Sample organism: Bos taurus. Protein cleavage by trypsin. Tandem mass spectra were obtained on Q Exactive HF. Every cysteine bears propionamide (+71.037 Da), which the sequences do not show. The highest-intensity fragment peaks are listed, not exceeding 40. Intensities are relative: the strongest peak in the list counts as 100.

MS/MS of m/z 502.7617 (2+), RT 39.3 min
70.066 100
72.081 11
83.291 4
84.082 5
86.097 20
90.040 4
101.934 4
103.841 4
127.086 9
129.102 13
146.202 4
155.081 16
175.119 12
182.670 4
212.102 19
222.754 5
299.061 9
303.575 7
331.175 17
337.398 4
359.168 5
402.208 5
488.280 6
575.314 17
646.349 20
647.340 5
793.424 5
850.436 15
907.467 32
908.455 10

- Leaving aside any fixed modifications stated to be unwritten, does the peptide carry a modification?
  No, none to report.

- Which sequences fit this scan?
  PGGFASALER
Probability: 99%

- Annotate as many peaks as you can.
  immonium P at 70.066; immonium L/I at 86.097; a2+ at 127.086; b2+ at 155.081; y1+ at 175.119; b3+ at 212.102; a4+ at 331.175; b4+ at 359.168; y4+ at 488.280; y5+ at 575.314; y6+ at 646.349; y7+ at 793.424; y8+ at 850.436; y9+ at 907.467

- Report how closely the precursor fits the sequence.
  We calculate m/z 502.7616, so the error is +0.2 ppm.